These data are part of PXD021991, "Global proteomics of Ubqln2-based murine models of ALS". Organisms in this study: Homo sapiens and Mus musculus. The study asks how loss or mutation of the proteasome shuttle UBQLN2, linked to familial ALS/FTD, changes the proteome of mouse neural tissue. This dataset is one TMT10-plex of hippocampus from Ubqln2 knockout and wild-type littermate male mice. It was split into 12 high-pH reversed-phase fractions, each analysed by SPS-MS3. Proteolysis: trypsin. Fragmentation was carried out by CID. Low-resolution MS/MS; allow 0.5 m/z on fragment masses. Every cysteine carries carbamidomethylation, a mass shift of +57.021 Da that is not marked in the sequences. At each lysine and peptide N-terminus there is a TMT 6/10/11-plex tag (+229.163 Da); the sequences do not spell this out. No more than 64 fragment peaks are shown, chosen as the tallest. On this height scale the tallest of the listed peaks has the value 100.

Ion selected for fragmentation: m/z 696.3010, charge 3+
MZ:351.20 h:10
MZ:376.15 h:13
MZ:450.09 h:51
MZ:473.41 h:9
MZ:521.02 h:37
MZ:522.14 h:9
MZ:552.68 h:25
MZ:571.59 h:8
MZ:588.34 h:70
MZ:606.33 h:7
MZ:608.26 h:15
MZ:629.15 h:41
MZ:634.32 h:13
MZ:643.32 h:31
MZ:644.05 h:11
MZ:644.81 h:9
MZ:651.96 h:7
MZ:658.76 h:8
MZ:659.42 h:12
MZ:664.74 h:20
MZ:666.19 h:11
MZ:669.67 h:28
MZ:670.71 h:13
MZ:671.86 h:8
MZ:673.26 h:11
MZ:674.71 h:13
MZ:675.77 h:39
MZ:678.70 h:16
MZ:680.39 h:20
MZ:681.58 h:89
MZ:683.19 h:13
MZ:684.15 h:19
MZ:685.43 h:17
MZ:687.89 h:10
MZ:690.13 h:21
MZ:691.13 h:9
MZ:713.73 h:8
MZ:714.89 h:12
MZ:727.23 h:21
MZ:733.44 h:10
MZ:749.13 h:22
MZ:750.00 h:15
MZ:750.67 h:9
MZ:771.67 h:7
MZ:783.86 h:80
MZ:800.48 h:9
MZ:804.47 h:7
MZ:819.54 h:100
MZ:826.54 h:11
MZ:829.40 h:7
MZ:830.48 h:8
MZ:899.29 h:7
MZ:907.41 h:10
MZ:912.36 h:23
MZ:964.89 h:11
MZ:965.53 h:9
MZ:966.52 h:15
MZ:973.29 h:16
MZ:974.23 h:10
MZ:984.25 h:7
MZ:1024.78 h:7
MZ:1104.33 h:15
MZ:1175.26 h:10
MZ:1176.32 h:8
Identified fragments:
y3+	450.09
y4+	521.02
y4+ isotope	522.14
b7++	552.68
b8++	588.34
b3-H2O+	606.33
y5+	634.32
b9++	669.67
b10++	727.23
y6+	749.13
b11++	783.86
b12++	819.54
b13++	899.29
y7+	912.36
b6+	973.29
b6+ isotope	974.23
b7+	1104.33
b8+	1175.26
b8+ isotope	1176.32
Candidate: CFSSDFMAYDIACDR
ID confidence: 99%
Alternative assignments: none
PTMs: only the fixed ones
Chemical formula: C86[13C]4H132N21[15N]O29S3
Calculated mass: 2085.8797 Da
Mass error: +0.7 ppm
Cleavages seen: 8 of 14
Precursor neutral mass: 2085.881 Da
Order not shown by the fragments: C1-F6, D14-R15